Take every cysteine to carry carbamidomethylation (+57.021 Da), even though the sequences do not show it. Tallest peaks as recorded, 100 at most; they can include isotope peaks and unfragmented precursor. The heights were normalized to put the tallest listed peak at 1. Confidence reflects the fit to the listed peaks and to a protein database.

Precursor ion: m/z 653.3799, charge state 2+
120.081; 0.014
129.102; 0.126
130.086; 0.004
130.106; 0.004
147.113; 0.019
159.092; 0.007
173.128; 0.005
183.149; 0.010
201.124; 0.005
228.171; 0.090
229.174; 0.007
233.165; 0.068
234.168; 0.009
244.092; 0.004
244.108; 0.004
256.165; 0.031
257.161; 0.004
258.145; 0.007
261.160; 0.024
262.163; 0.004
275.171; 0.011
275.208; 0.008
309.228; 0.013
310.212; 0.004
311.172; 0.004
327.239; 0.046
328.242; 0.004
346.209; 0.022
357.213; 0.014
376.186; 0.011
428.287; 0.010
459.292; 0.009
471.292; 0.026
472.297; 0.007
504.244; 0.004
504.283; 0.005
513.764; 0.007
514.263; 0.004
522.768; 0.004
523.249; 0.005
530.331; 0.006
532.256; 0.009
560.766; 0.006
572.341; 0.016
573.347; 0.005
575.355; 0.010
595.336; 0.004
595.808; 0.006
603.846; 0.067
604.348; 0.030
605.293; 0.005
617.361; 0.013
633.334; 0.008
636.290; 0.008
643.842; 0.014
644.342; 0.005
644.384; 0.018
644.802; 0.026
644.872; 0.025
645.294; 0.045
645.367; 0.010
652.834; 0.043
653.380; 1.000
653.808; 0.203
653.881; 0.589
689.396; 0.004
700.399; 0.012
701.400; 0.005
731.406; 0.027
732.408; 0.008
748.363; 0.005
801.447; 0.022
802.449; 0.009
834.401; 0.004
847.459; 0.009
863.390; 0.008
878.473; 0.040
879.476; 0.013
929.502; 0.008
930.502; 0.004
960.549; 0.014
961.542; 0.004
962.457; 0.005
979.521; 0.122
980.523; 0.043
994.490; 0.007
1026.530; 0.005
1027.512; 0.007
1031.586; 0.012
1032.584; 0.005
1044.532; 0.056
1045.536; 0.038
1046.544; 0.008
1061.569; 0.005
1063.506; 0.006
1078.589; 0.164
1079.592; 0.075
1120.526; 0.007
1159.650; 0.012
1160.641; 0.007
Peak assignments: 147.11: y1; 275.17: y2; 346.21: y3; 459.29: y4; 530.33: y5; 617.36: y6; 731.41: y7; 878.47: y8; 979.52: y9; 1078.59: y10; 603.85: y11(2+); 228.17: b2; 327.24: b3; 428.29: b4; 575.36: b5; 689.40: b6; 960.55: b9; 1031.59: b10; 1159.65: b11; 129.10: y1-H2O; 130.09: y1-NH3; 257.16: y2-H2O; 258.15: y2-NH3; 1061.57: y10-NH3; 595.34: y11-NH3(2+); 309.23: b3-H2O; 310.21: b3-NH3; 644.87: p-NH3(2+); 653.38: p(2+); 173.13: internal-VT-CO; 201.12: internal-VT; 256.17: internal-ALA; 120.08: imm. F; 130.11: y1-H2O 13C; 229.17: b2 13C; 328.24: b3 13C; 604.35: y11(2+) 13C; 653.88: p(2+) 13C; 732.41: y7 13C; 879.48: y8 13C; 980.52: y9 13C; 1032.58: b10 13C; 1079.59: y10 13C
First choice: VKVTFNSALAQK, 0.99
Modifications: none; Chemical formula: C59H100N16O17; Calculated mass: 1304.7452 Da; Intensity explained: 75%; Backbone bonds with an ion: 11 of 11; Observed mass: 1304.745 Da; Order not fixed by the main ion series: none

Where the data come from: Sample details: run type: standard. Precursor fragmentation: HCD. Origin: chemical peptide synthesis.